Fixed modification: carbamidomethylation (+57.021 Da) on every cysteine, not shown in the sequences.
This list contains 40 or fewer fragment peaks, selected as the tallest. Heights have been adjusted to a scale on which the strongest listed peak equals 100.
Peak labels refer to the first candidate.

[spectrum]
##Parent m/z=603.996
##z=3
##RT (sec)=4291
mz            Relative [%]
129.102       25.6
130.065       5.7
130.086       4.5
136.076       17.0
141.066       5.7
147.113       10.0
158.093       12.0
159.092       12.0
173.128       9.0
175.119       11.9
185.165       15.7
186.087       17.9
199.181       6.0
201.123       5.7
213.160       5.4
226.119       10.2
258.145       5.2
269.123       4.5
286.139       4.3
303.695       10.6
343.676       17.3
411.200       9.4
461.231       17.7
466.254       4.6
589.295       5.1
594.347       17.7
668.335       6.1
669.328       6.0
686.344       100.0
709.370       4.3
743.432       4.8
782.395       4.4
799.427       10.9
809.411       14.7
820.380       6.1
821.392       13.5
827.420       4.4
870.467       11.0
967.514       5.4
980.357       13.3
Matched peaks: 129.102 is y1-H2O+ | 130.086 is y1-NH3+ | 147.113 is y1+ | 158.093 is int(QG-CO) | 173.128 is int(LS-CO) | 185.165 is a2+ | 186.087 is int(QG) | 201.123 is int(LS) | 213.160 is b2+ | 226.119 is int(PQ) | 258.145 is y2-H2O+ | 286.139 is int(DGL) | 343.676 is y6++ | 411.200 is int(PQGQ) | 461.231 is y4+ | 589.295 is y5+ | 668.335 is y6-H2O+ | 669.328 is y6-NH3+ | 686.344 is y6+ | 782.395 is y7-NH3+ | 799.427 is y7+ | 809.411 is b8-H2O+ | 827.420 is b8+ | 870.467 is y8+
Matches:
1. LVNQDGLSLALPQGQEK | secure
Mods: none; Calculated mass: 1808.9632 Da; Share of listed intensity explained: 70%; Cleavages seen: 8 of 16; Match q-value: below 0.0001; Order not shown by the fragments: L1-V2, N3-S8, G14-E16

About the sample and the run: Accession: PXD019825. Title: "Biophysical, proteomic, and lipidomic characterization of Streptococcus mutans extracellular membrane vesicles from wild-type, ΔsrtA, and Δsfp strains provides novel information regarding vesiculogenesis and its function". The sample was sourced from Streptococcus mutans serotype C. Recorded for this sample: material: cytoplasmic membrane; medium: Terleckyj defined medium; genotype: srtA deletion. Protease: trypsin. Measured on Q Exactive HF.